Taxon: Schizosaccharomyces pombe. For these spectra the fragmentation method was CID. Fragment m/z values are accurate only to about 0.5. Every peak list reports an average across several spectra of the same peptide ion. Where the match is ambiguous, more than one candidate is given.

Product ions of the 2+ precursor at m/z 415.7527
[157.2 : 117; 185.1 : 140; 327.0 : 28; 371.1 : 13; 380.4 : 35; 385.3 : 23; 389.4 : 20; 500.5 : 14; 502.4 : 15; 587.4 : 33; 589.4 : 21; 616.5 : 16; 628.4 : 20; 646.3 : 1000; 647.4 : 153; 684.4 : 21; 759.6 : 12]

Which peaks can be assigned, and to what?
389.4 is y3+, 589.4 is y5+, 646.3 is y6+, 380.4 is y7++, 185.1 is b2+, 684.4 is b7+, 628.4 is y6-H2O+, 157.2 is a2+, 647.4 is y6+ isotope

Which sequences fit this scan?
ALGSLIEK 0.99